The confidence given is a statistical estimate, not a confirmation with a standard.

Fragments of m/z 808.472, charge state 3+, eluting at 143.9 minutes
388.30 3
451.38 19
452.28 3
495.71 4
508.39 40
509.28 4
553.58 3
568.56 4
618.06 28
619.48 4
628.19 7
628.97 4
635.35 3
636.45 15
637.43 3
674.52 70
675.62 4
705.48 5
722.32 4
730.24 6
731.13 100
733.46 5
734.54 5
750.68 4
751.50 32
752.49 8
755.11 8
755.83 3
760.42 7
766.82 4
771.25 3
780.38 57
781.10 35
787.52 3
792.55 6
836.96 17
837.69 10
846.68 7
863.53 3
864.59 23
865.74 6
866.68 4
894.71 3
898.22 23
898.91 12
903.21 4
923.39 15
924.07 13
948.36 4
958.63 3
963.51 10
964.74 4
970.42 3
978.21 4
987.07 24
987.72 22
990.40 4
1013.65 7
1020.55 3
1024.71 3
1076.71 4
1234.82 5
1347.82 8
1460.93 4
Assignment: (tmtpro)-LSTVVDADEIIVLDQGK(tmtpro)
Est. probability: 0.99
Modifications: a TMTpro tag on the N-terminus and a TMTpro tag on K17
Elemental formula: C95[13C]14H185N21[15N]4O35
Theoretical neutral mass: 2422.3816 Da
Bonds covered: 9 of 16
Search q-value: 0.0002
Protein: Iron-sulfur clusters transporter ABCB7, mitochondrial (ABCB7, O75027)
Protein positions: 667-683
Precursor neutral mass: 2422.394 Da
Order not fixed by the main ion series: L1-V4, V5-E9
Annotated peaks:
451.38,y1+
452.28,y1+ isotope
508.39,y2+
509.28,y2+ isotope
618.06,b9++
619.48,y3-NH3+
636.45,y3+
637.43,y3+ isotope
674.52,b10++
705.48,b4+
731.13,b11++
733.46,y4-H2O+
734.54,y4-NH3+
751.50,y4+
752.49,y4+ isotope
780.38,b12++
836.96,b13++
864.59,y5+
865.74,y5+ isotope
894.71,b14++
958.63,b15++
963.51,y6+
978.21,b16-H2O++
987.07,b16++
1076.71,y7+
1234.82,b9+
1347.82,b10+
1460.93,b11+

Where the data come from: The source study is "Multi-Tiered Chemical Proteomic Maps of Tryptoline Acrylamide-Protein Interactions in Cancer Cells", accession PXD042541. The analysed material came from Homo sapiens. Recorded for this sample: strain: Ramos; material: cells. The proteins underwent trypsin digestion. Fragmented by CID. Expect fragment mass errors of up to 0.5 m/z.